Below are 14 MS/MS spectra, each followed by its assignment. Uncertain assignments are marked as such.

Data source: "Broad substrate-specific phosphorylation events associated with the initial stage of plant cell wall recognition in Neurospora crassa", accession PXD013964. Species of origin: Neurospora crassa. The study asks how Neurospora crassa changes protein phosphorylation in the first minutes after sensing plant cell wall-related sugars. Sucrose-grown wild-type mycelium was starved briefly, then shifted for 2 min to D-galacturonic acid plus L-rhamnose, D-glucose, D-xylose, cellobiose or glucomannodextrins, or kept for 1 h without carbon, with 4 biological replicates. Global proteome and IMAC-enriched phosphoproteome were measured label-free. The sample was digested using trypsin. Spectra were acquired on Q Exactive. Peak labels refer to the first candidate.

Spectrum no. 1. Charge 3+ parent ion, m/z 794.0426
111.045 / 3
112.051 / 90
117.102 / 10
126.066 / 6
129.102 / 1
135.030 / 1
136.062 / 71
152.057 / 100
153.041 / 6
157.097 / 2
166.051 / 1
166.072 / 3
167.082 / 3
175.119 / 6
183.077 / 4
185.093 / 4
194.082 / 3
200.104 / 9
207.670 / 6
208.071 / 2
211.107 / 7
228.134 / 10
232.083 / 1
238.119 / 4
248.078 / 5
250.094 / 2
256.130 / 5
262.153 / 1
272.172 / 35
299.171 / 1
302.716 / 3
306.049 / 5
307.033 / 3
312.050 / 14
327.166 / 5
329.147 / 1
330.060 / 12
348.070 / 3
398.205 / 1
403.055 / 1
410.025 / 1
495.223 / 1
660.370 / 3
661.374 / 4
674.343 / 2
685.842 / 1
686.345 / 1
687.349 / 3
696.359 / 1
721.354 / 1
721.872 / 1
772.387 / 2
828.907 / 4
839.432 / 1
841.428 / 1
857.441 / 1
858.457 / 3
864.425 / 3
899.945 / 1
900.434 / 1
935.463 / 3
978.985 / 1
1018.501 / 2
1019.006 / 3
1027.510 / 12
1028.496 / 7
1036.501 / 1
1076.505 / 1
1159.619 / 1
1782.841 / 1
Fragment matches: no ion series assigned
Rank 1: no confident match

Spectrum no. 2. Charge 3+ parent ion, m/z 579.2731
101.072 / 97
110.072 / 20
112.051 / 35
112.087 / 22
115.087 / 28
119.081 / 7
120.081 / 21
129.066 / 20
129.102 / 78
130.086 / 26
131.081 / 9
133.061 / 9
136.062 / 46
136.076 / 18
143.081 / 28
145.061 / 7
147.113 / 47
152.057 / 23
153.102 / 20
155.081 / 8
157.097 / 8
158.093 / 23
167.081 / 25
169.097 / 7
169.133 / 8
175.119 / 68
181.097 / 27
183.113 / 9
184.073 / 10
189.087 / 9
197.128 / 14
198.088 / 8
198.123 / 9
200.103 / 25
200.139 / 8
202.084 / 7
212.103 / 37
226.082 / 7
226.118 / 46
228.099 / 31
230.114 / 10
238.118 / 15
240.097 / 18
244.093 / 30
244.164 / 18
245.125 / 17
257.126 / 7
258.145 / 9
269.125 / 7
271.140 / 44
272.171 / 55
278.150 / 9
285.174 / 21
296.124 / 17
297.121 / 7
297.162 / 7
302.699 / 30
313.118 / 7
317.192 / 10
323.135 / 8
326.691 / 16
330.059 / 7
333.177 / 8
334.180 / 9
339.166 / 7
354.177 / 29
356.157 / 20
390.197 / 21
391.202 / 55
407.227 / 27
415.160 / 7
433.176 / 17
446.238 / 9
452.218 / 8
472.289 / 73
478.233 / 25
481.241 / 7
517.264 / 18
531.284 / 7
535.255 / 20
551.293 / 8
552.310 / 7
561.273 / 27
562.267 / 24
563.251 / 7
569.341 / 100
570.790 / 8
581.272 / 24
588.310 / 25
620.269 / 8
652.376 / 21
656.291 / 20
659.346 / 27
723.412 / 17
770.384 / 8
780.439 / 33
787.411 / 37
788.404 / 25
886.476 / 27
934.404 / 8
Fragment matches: 101.072: a1, 175.119: y1, 561.273: y5, 158.093: y1-NH3, 112.087: imm R-NH3, 240.097: b2-NH3, 317.192: y3, 446.238: y4, 257.126: b2
Rank 1: QQSWQKM[Oxidation]LEDEAAR
Posterior probability: 25%
Competing matches: something unlisted - 75%

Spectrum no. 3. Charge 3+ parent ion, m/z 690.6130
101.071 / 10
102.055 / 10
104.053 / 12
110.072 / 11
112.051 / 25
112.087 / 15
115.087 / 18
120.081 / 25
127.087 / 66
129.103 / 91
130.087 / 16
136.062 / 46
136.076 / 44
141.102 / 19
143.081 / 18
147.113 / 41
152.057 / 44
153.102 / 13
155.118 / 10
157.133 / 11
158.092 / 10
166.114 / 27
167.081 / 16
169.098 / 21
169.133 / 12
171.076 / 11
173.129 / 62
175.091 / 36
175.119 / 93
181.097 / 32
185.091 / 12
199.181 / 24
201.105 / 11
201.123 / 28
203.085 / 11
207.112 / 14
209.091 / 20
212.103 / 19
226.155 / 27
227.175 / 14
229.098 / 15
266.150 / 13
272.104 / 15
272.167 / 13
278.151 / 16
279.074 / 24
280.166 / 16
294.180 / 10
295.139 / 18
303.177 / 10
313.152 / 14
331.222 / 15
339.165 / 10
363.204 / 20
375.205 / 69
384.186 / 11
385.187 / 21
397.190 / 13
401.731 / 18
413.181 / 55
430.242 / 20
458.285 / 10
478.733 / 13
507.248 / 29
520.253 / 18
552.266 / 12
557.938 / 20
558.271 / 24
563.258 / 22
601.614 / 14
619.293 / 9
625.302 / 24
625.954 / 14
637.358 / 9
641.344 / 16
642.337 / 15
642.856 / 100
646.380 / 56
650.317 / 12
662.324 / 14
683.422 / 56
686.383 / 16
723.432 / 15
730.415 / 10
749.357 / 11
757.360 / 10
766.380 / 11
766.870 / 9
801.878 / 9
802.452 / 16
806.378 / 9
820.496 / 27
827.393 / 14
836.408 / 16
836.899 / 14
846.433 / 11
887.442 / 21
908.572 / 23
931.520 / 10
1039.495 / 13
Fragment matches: 175.119: y1, 175.091: a2, 166.114: y2++, 120.081: imm F, 558.271: y4-NH3, 112.087: imm R-NH3, 272.104: b3-H3PO4, 331.222: y2, 104.053: imm M, 766.380: y14-H3PO4++, 203.085: b2, 101.071: imm Q, 102.055: imm E, 158.092: y1-NH3, 801.878: y15-H3PO4++
Rank 1: AMS[Phospho]AS[Phospho]QAGSRGPSFEDRR
Posterior probability: 15%
Competing matches: AMS[Phospho]ASQAGS[Phospho]RGPSFEDRR - 10%; AMS[Phospho]ASQAGSRGPS[Phospho]FEDRR - 10%; something unlisted - 65%
Too few site-determining ions to place the modification firmly.

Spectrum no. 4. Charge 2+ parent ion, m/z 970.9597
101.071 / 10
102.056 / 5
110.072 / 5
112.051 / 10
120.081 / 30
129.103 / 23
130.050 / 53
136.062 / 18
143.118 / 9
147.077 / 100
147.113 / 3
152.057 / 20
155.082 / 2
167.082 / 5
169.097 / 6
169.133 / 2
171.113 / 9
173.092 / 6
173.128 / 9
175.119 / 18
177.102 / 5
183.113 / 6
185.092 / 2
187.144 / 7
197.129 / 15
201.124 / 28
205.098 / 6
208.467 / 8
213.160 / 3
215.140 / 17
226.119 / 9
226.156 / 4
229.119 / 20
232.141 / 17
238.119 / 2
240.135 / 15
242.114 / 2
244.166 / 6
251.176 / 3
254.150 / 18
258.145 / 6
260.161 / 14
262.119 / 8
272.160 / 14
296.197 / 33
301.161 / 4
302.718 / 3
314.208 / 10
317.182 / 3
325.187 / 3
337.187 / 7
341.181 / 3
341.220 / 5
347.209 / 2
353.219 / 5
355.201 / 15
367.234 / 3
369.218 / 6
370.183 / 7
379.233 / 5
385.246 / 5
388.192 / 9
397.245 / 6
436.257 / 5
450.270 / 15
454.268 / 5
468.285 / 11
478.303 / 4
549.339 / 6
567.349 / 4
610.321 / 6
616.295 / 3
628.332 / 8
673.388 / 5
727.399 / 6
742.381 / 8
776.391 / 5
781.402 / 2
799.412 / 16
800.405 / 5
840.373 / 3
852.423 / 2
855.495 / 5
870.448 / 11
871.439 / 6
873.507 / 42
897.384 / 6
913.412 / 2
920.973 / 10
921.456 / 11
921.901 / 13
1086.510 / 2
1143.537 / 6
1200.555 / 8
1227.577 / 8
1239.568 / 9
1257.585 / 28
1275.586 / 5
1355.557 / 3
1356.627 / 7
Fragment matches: no ion series assigned
Rank 1: no reliable match

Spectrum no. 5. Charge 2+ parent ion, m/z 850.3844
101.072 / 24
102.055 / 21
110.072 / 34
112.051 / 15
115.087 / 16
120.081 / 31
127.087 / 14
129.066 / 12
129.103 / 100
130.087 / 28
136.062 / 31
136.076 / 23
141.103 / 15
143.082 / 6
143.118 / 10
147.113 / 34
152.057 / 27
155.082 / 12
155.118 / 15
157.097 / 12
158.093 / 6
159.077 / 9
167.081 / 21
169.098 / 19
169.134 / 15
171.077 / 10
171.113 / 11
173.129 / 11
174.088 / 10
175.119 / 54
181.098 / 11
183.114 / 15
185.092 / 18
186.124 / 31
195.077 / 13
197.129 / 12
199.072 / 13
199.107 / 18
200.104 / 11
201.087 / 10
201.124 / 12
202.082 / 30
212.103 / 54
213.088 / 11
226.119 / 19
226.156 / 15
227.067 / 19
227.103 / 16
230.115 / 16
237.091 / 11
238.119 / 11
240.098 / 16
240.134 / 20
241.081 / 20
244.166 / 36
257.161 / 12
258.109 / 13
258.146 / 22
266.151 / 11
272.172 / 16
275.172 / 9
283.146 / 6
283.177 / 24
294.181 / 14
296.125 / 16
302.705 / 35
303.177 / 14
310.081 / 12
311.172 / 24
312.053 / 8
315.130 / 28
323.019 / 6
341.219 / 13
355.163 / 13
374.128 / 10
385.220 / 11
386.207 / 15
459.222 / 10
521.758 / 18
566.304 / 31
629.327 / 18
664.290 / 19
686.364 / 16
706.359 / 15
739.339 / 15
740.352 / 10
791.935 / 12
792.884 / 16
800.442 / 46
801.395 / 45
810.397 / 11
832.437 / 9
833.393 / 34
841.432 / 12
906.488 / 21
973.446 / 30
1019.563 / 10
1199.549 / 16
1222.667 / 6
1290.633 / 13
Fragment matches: no ion series assigned
Rank 1: unknown

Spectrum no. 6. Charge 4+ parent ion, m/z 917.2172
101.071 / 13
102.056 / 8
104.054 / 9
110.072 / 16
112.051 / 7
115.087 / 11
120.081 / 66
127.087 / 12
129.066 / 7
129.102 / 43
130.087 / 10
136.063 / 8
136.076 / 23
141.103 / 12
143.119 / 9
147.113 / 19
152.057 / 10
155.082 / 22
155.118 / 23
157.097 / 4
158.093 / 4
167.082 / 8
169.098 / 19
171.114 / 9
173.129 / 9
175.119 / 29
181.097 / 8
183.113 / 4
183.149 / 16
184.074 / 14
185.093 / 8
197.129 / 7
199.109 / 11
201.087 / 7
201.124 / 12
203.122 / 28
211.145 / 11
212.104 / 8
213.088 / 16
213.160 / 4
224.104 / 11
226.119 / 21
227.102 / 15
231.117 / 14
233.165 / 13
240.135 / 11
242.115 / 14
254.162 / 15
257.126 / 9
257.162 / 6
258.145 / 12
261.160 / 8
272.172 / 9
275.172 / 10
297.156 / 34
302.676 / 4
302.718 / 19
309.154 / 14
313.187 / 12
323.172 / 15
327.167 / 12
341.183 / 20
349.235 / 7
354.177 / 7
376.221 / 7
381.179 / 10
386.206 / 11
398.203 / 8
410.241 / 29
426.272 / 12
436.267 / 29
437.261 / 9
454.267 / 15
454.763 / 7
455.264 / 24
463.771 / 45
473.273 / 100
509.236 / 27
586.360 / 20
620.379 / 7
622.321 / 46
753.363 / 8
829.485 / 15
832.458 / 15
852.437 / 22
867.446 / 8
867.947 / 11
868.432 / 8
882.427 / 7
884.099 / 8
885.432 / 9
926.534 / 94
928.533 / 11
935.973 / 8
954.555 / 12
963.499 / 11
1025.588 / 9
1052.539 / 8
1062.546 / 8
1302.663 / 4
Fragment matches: 473.273: y4, 926.534: y9, 622.321: internal-PDPAQI, 463.771: y9++, 129.102: y1-H2O, 297.156: internal-PAQ, 410.241: internal-PAQI, 203.122: a2, 509.236: internal-PDPAQ, 455.264: y4-H2O, 852.437: b8, 586.360: y5, 341.183: internal-VPGS, 147.113: y1, 829.485: y8, 454.267: internal-PGSVL, 231.117: b2, 242.115: internal-PGS, 309.154: internal-PTQ-H2O, 101.071: imm Q, 258.145: y2-NH3, 327.167: internal-PTQ, 313.187: internal-AQI, 224.104: internal-PGS-H2O, 275.172: y2, 130.087: y1-NH3, 381.179: internal-PDPA, 1025.588: y10, 104.054: imm M, 102.056: imm E, 868.432: y24+++, 376.221: y3, 454.763: y9-H2O++, 620.379: internal-PAQIPL, 257.162: y2-H2O
Rank 1: VMPDPAQIPLPES[Phospho]SPSKDEELSLVVPGSVLPTQK via the M+1 peak
Posterior probability: 90%
Competing matches: none

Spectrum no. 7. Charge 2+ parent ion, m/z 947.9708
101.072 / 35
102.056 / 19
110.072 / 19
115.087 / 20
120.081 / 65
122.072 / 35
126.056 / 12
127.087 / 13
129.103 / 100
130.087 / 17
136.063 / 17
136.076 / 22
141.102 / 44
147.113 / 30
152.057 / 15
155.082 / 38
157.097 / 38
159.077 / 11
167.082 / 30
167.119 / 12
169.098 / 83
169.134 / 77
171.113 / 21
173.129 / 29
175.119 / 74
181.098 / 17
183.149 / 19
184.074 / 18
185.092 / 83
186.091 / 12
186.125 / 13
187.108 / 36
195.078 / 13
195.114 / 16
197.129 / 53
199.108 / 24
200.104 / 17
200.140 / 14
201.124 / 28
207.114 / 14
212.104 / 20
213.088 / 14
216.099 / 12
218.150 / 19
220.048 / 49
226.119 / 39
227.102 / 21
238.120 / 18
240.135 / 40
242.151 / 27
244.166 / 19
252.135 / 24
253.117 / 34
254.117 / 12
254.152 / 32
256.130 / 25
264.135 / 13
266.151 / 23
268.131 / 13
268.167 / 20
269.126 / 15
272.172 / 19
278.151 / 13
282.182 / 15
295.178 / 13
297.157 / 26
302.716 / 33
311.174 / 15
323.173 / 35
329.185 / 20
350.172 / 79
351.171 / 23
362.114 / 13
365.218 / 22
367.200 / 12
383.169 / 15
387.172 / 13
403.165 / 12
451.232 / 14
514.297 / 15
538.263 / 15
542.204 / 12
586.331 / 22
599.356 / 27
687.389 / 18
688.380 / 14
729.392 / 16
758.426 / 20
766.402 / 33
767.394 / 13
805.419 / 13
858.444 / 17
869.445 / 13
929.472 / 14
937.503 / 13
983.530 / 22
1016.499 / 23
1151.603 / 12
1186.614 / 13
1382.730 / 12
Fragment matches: no ion series assigned
Rank 1: no reliable match

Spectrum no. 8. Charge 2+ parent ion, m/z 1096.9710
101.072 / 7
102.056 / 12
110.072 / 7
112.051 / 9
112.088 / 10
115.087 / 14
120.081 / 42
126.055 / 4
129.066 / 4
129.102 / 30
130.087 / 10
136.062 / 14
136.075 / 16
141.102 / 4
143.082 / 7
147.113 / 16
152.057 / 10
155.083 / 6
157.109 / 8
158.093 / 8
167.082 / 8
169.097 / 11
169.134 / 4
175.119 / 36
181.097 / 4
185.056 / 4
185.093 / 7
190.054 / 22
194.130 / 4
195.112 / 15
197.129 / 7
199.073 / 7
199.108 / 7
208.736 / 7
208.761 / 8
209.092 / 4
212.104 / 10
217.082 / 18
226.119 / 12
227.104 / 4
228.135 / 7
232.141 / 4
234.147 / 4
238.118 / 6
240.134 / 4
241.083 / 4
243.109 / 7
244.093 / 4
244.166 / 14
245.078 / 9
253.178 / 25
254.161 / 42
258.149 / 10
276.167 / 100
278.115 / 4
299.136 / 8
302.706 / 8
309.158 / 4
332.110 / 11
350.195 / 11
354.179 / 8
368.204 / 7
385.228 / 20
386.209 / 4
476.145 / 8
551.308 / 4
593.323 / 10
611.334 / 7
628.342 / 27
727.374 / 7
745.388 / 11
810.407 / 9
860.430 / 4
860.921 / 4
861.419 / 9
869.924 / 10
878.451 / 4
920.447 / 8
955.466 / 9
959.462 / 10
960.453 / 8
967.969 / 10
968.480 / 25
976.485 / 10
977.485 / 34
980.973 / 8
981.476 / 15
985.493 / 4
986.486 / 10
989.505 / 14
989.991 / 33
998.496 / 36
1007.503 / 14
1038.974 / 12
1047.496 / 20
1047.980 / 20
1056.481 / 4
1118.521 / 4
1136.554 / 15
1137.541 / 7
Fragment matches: no ion series assigned
Rank 1: none found

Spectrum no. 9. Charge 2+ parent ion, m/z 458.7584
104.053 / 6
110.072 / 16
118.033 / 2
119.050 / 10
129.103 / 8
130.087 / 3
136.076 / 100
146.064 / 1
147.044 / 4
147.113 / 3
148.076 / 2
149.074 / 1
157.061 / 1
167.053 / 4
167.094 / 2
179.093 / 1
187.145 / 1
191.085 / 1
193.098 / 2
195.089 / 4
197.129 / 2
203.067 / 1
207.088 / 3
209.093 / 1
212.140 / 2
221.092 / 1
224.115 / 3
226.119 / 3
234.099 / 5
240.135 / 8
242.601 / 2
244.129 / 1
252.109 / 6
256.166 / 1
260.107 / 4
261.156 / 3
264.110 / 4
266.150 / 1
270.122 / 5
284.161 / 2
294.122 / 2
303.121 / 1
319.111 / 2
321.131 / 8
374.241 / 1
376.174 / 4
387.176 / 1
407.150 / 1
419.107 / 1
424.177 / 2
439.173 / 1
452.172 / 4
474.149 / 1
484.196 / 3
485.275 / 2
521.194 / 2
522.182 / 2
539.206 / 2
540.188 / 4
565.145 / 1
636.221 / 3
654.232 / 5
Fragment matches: no ion series assigned
Rank 1: none found

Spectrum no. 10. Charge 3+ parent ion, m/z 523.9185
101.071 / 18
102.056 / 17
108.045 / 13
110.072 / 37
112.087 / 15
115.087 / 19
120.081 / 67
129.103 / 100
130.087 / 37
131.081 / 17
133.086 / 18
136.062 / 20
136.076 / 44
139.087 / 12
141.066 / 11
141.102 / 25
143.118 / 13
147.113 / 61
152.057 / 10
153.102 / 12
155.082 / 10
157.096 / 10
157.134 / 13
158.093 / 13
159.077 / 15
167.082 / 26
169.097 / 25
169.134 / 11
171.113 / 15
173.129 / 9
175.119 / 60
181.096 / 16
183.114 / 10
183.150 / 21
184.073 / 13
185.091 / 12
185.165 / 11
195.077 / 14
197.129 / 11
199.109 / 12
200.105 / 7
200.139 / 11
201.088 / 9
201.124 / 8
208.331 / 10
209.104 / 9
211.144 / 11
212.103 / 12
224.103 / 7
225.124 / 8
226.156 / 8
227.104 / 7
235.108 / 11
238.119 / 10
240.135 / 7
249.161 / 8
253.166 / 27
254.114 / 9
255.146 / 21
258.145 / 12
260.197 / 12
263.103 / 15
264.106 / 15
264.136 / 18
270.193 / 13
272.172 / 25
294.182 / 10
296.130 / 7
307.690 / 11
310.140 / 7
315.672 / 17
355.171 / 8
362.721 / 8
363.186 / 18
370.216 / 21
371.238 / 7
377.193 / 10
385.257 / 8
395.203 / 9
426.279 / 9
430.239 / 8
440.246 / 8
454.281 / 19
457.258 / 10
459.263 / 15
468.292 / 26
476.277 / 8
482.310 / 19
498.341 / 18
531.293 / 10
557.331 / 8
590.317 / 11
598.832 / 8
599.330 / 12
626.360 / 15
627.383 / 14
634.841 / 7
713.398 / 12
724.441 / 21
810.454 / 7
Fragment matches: no ion series assigned
Rank 1: none found

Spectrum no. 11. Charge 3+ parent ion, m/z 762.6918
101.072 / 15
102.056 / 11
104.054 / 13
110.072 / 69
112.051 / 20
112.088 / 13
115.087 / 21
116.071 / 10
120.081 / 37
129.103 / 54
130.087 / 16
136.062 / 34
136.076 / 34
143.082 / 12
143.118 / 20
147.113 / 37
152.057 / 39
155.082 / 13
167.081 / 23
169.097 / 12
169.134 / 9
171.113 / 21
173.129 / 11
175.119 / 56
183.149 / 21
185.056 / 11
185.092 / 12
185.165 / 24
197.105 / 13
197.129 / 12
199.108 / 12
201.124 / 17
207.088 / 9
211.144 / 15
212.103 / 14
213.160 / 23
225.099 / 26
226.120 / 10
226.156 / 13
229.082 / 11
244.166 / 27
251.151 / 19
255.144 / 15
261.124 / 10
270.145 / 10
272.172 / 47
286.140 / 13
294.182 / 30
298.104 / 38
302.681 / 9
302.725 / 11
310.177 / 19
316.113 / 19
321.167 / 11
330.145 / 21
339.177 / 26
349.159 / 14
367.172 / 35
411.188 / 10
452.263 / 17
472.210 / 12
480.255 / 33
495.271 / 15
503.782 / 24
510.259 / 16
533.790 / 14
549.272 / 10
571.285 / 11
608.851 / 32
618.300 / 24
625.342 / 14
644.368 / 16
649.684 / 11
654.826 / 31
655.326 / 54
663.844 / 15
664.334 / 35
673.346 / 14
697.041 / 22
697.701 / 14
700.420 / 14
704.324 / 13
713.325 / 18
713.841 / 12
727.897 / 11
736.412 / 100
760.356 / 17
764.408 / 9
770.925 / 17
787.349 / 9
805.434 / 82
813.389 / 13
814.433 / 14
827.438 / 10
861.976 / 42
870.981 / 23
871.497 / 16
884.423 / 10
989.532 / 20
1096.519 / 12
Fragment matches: no ion series assigned
Rank 1: none found

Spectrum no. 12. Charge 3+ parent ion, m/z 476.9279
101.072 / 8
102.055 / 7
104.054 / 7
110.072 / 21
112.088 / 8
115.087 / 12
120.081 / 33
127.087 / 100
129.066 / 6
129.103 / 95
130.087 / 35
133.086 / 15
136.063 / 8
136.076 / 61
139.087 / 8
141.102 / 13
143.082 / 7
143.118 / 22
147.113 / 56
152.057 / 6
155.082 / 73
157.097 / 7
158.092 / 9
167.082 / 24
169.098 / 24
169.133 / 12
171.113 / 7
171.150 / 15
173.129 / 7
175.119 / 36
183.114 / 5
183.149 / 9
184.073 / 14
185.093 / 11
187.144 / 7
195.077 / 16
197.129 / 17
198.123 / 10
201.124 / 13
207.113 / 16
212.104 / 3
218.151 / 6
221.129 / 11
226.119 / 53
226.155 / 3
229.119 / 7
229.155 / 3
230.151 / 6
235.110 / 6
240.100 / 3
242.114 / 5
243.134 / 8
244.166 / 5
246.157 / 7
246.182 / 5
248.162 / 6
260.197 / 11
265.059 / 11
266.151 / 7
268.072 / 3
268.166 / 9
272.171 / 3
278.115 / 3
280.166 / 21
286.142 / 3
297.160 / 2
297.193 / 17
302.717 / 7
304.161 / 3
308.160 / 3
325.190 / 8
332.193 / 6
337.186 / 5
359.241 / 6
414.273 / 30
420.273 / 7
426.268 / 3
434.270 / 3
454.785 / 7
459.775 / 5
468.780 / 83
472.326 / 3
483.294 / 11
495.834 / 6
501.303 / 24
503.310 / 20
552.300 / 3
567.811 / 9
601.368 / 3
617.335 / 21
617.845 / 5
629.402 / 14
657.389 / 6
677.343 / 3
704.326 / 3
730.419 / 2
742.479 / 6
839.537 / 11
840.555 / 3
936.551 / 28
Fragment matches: no ion series assigned
Rank 1: unknown

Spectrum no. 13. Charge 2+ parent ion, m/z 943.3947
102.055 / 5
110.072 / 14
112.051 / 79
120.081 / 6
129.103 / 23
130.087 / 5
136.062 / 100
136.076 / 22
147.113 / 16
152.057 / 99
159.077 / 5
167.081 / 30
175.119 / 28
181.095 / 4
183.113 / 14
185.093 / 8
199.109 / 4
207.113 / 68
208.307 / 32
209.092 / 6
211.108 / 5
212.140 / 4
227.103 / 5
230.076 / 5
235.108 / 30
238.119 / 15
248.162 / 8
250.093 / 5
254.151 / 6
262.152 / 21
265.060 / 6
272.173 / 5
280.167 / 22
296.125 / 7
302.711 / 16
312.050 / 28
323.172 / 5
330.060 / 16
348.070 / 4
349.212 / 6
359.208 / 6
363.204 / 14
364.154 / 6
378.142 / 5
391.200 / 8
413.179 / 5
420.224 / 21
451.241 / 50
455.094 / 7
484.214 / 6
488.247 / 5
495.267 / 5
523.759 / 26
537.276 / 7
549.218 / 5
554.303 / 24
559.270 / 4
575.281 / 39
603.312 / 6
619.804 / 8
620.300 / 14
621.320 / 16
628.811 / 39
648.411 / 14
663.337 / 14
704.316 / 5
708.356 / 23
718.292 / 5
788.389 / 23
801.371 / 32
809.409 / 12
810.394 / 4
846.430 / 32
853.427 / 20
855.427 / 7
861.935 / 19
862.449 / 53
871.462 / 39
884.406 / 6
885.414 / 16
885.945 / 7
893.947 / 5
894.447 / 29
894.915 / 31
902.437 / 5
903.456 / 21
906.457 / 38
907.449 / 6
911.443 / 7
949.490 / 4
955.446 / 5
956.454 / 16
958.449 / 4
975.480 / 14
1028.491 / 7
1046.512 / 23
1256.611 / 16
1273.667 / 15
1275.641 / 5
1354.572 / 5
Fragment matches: 575.281: y5, 175.119: y1, 262.152: y2, 359.208: y3, 102.055: imm E, 955.446: b11-H3PO4, 159.077: b2, 704.316: y6
Rank 1: SASTNS[Phospho]PASLGEETDPSR
Posterior probability: 25%
Competing matches: something unlisted - 75%

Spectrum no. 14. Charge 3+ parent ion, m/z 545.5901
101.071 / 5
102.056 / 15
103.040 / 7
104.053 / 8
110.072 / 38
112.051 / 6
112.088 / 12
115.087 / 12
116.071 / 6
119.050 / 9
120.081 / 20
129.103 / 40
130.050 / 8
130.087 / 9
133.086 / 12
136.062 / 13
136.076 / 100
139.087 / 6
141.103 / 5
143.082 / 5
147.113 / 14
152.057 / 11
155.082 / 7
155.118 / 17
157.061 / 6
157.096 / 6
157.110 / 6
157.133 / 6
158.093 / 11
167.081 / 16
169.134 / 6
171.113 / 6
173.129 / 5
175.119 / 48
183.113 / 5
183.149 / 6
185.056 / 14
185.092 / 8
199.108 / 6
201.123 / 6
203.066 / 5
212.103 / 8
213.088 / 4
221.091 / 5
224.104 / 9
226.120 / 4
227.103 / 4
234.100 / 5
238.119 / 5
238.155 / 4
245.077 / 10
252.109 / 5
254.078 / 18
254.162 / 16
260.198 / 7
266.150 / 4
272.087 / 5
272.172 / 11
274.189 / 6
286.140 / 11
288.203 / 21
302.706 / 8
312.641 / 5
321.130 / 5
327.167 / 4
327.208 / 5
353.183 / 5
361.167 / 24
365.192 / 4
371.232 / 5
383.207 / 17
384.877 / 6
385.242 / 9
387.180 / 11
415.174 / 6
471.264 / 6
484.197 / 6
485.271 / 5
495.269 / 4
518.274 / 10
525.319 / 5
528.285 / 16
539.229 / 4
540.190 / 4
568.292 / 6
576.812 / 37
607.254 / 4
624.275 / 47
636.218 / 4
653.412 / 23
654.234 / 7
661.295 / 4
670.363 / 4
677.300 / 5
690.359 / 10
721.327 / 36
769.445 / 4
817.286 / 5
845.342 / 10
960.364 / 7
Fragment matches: 175.119: y1, 576.812: y10++, 528.285: y9++, 254.162: y2-H2O, 102.056: imm E, 185.056: b2-H2O, 112.088: imm R-NH3, 272.172: y2, 158.093: y1-NH3, 385.242: y6++, 568.292: y10-NH3++, 157.110: y1-H2O, 471.264: y8++, 203.066: b2, 272.087: b3-H3PO4
Rank 1: DSS[Phospho]IPNGDELVRPR
Posterior probability: 80%
Competing matches: DS[Phospho]SIPNGDELVRPR - 15%
Too few site-determining ions to place the modification firmly.